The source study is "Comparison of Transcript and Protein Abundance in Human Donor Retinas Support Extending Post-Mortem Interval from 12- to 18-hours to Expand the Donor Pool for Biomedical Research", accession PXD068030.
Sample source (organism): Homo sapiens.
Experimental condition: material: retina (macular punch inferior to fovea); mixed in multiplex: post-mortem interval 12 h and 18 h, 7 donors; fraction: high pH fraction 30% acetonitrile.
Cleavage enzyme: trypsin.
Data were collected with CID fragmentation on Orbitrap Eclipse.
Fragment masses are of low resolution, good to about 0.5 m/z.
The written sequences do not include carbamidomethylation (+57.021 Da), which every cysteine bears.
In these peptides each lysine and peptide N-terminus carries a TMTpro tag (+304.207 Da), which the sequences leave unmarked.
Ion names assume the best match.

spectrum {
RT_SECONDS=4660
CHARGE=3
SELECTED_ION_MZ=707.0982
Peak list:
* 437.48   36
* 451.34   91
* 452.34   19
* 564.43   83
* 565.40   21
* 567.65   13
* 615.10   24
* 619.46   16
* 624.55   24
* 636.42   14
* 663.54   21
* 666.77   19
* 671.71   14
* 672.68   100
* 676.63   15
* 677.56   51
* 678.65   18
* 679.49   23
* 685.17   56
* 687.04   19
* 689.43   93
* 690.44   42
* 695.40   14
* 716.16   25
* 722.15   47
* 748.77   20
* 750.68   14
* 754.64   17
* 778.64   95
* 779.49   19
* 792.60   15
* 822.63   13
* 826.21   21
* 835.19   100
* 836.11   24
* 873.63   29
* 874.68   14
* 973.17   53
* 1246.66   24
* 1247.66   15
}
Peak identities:
y5^2+	437.48
y1	451.34
y1 M+1	452.34
y2	564.43
y2 M+1	565.40
b8-18^2+	615.10
b9-18^2+	663.54
b9^2+	672.68
y3	677.56
y3 M+1	678.65
b3	689.43
b3 M+1	690.44
y10^2+	716.16
b10^2+	722.15
b11^2+	778.64
b12-18^2+	826.21
b12^2+	835.19
y5	873.63
y5 M+1	874.68
b8	1246.66
b8 M+1	1247.66
Top candidate: NR[Deamidated]LPPEFSPVIIK, strong; alternatively N[Deamidated]RLPPEFSPVIIK, very weak
Molecular formula: C87[13C]14H165N19[15N]4O25
Monoisotopic mass: 2118.2698 Da
Mass error: +1.4 ppm
Share of listed intensity explained: 71%
Backbone bonds with an ion: 6 of 12
From protein: Constitutive coactivator of PPAR-gamma-like protein 1 (FAM120A, Q9NZB2)
Organism: Homo sapiens
Order not fixed by the main ion series: N1-L3, P4-S8